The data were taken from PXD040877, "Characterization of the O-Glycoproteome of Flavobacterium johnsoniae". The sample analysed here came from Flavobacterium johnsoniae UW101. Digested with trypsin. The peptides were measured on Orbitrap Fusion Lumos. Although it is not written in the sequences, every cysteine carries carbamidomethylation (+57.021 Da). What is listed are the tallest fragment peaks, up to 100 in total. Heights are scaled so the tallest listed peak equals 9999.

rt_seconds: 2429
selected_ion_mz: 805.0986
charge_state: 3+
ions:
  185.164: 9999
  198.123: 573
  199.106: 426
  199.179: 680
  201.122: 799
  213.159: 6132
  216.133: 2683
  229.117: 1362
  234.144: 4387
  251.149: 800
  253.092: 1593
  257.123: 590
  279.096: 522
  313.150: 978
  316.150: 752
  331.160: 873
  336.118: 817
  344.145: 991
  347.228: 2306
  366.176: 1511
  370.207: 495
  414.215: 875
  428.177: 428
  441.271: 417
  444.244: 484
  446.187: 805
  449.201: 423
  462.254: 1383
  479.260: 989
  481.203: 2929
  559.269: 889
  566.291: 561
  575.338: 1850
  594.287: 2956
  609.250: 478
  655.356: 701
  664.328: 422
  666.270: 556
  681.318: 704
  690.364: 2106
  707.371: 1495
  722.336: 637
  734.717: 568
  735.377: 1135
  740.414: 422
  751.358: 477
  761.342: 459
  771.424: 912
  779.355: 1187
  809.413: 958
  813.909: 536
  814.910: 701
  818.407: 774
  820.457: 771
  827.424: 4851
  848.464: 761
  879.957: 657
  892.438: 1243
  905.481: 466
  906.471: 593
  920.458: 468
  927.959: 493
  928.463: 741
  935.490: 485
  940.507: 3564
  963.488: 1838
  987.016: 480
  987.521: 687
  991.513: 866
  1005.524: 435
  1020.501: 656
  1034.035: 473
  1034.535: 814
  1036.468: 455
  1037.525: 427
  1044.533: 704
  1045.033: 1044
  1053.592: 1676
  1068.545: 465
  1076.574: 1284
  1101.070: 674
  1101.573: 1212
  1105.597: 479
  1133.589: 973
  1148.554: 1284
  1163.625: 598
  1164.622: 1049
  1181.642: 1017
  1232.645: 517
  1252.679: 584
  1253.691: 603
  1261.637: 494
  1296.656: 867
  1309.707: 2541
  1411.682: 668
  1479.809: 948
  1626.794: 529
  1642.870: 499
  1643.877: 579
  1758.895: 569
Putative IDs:
#1 VIIDSKDYGIGAQILHDIDISK [99%]
Chemical formula: C108H177N27O35 | Monoisotopic mass: 2412.2900 Da | Precursor mass error: -6.7 ppm | Matched intensity: 69% | Organism: Flavobacterium johnsoniae
Annotated peaks:
185.164,a2
201.122,internal IS
213.159,b2
216.133,y2-H2O
229.117,internal ID
234.144,y2
251.149,internal LH
253.092,internal HD
257.123,internal GAQ
279.096,internal DY
313.150,internal DSK-H2O
316.150,internal IDS
331.160,internal DSK
336.118,internal DYG
344.145,internal DID
347.228,y3
366.176,internal LHD
370.207,internal IGAQ
414.215,y7 2+
441.271,b4
444.244,y4-H2O
446.187,internal DSKD
449.201,internal DYGI
462.254,y4
479.260,internal ILHD
481.203,internal HDID
575.338,y5
655.356,y12 2+
690.364,y6
740.414,y14 2+
771.424,b7
809.413,y7-H2O
827.424,y7
940.507,y8
987.016,y18 2+
987.521,y18 2+ isotope
991.513,b9
1034.035,b19 2+
1034.535,b19 2+ isotope
1044.533,y19 2+
1045.033,y19 2+ isotope
1053.592,y9
1101.070,y20 2+
1101.573,y20 2+ isotope
1164.622,y10-NH3
1181.642,y10
1232.645,b12
1252.679,y11
1253.691,y11 isotope
1309.707,y12
1479.809,y14
1642.870,y15
1643.877,y15 isotope